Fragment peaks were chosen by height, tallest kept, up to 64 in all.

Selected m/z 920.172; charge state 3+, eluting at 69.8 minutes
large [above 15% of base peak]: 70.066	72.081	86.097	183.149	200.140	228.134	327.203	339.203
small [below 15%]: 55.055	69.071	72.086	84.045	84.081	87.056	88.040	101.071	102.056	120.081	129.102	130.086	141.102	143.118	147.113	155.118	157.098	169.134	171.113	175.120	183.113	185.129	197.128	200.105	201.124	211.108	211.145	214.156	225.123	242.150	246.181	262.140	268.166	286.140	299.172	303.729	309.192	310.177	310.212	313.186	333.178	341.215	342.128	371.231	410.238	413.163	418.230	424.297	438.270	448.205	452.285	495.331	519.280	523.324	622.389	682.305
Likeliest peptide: NIVPIQIAVESVVSRPQFVSFDADK
Assignment confidence: high, 90%
Calculated mass: 2757.4701 Da
Intensity explained: 89%
Backbone bonds with an ion: 7 of 24
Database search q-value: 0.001
Source protein: Small ribosomal subunit protein uS4 (rpsD, A0A3F3HEL2)
Residues: 148-172
Peak annotations: 70.066 [immonium P] | 72.081 [immonium V] | 84.045 [immonium E-H2O] | 84.081 [immonium K-NH3] | 86.097 [immonium L/I] | 87.056 [a1] | 88.040 [immonium D] | 101.071 [immonium Q] | 102.056 [immonium E] | 120.081 [immonium F] | 129.102 [y1-H2O] | 130.086 [y1-NH3] | 143.118 [AV-CO internal] | 147.113 [y1] | 169.134 [VP-CO internal] | 171.113 [AV internal] | 183.149 [PI-CO internal] | 185.129 [IA internal] | 197.128 [VP internal] | 200.140 [a2] | 211.108 [b2-NH3] | 211.145 [PI internal] | 214.156 [IQ-CO internal] | 228.134 [b2] | 242.150 [IQ internal] | 262.140 [y2] | 309.192 [b3-H2O] | 310.177 [b3-NH3] | 310.212 [IVP internal] | 313.186 [QIA internal] | 327.203 [b3] | 333.178 [y3] | 339.203 [PIQ internal] | 438.270 [VPIQ internal] | 448.205 [y4] | 452.285 [PIQI internal] | 523.324 [PIQIA internal] | 622.389 [PIQIAV internal] | 682.305 [y6]

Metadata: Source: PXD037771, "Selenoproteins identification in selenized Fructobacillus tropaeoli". organism=Fructobacillus tropaeoli. The study examines how the lactic acid bacterium Fructobacillus tropaeoli CRL 2034 makes selenoproteins. Cells were grown with 0 or 5 ppm selenium, and their cell-free extracts were separated by size-exclusion chromatography with selenium detection by ICP-MS. The main selenium peak was then digested and analysed by shotgun proteomics. Digestion of the proteins employed trypsin. The mass spectrometer used was Q Exactive HF, with HCD as the fragmentation method.